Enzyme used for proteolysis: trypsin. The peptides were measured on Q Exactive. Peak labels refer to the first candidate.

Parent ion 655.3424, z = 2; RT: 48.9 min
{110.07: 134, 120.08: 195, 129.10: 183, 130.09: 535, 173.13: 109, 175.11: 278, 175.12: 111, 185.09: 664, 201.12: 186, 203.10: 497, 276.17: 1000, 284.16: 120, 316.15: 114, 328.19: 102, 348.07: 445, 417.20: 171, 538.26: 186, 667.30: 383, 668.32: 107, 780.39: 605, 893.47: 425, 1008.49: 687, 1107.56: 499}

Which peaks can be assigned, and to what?
175.12 = y1, 276.17 = y2, 538.26 = y4, 667.30 = y5, 780.39 = y6, 893.47 = y7, 1008.49 = y8, 1107.56 = y9, 203.10 = b2, 417.20 = b4, 185.09 = b2-H2O, 284.16 = b3-H2O, 175.11 = a2, 173.13 = TV-CO internal, 201.12 = TV internal, 316.15 = TVD internal, 328.19 = VDI internal, 120.08 = imm(F)

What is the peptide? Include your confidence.
TTVDILEFDTR, probability 0.99